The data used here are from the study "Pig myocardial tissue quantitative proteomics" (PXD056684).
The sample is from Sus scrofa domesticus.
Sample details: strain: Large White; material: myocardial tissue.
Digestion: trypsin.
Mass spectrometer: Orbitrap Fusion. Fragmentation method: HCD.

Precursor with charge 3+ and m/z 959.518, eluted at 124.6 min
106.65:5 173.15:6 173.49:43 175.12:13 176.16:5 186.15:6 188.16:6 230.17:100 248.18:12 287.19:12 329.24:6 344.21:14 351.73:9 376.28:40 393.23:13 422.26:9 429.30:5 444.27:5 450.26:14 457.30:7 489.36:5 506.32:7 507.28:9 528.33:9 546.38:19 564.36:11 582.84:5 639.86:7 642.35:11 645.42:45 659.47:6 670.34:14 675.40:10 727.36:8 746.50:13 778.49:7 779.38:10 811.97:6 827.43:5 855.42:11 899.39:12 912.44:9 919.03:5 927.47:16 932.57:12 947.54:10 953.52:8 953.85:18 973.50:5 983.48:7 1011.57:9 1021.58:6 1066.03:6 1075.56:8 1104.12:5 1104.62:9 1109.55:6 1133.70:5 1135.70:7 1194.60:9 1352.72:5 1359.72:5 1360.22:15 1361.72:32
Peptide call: [TMT6plex]-GYGYGQGAGTLSMDK[TMT6plex]GESLGIK[TMT6plex]
Reliability: 99%
Modified residues: a TMT 6/10/11-plex tag on the N-terminus, a TMT 6/10/11-plex tag on K15 and a TMT 6/10/11-plex tag on K22; Calculated mass: 2875.5358 Da; Intensity explained: 56%; Cleavages seen: 17 of 21; Residues the ladder does not order: T10-L11, S12-D14, G16-E17
Fragment matches:
106.65 5 ?
173.15 6 ?
173.49 43 ?
175.12 13 ?
176.16 5 ?
186.15 6 ?
188.16 6 ?
230.17 100 intact tag
248.18 12 ?
287.19 12 b1
329.24 6 ?
344.21 14 ?
351.73 9 ?
376.28 40 y1
393.23 13 ?
422.26 9 a2
429.30 5 ?
444.27 5 ?
450.26 14 b2
457.30 7 ?
489.36 5 y2
506.32 7 ?
507.28 9 b3
528.33 9 ?
546.38 19 y3
564.36 11 ?
582.84 5 ?
639.86 7 ?
642.35 11 a4
645.42 45 y8^2
659.47 6 y4
670.34 14 b4
675.40 10 ?
727.36 8 b5
746.50 13 y5
778.49 7 ?
779.38 10 ?
811.97 6 y11^2
827.43 5 a6
855.42 11 b6
899.39 12 ?
912.44 9 b7
919.03 5 y13^2
927.47 16 ?
932.57 12 y7
947.54 10 y14^2
953.52 8 prec-H2O^3
953.85 18 prec-NH3^3
973.50 5 ?
983.48 7 b8
1011.57 9 y16^2
1021.58 6 ?
1066.03 6 b17^2
1075.56 8 ?
1104.12 5 y18^2
1104.62 9 y18^2 iso1
1109.55 6 b18^2
1133.70 5 ?
1135.70 7 ?
1194.60 9 b20^2
1352.72 5 ?
1359.72 5 ?
1360.22 15 ?
1361.72 32 ?